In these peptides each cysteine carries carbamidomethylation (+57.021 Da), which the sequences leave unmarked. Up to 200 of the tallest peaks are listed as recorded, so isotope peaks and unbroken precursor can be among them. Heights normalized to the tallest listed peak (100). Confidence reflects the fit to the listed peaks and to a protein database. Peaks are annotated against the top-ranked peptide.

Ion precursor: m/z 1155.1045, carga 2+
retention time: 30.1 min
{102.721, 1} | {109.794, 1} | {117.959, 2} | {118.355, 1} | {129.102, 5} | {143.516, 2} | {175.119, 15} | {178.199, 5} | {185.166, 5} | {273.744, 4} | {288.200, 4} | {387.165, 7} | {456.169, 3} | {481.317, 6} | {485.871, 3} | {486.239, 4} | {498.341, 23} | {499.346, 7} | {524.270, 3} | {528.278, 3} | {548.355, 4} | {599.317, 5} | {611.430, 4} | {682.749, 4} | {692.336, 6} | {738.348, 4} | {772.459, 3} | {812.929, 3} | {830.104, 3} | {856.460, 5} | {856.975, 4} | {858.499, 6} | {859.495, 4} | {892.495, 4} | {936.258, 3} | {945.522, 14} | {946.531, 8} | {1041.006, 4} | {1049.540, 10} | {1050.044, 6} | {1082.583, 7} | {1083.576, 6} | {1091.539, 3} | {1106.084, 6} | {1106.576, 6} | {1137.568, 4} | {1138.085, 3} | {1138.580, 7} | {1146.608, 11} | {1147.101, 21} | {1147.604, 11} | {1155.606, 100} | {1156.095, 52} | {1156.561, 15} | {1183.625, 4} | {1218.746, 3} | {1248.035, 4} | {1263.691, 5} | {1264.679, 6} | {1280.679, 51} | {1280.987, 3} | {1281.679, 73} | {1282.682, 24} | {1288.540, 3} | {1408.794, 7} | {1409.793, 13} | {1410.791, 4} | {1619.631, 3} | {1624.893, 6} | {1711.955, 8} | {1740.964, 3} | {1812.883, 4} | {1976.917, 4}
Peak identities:
175.119: y1
185.166: a2
288.200: y2
387.165: internal-SNNA
481.317: y4-NH3
498.341: y4
499.346: y4 M+1
528.278: b5
599.317: b6
611.430: y5
858.499: y7
859.495: y7 M+1
945.522: y8
946.531: y8 M+1
1082.583: y9
1146.608: prec-NH3^2+
1147.101: prec-NH3^2+ M+1
1147.604: prec-NH3^2+ M+2
1183.625: y10
1280.679: y11
1281.679: y11 M+1
1282.682: y11 M+2
1408.794: y12
Peptide: VLSNNASSQKPTHSSCIPLLR (99%)
PTMs: only the fixed ones
Molecular formula: C97H165N31O32S
Precursor error: -0.6 ppm
Explained intensity: 47%
Bond coverage: 12 of 20
Observed mass: 2308.194 Da
Order not fixed by the main ion series: V1-N5, S7-Q9, S15-C16, P18-L19

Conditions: Sample details: run type: standard. The fragmentation method was HCD. Source: synthetic peptides.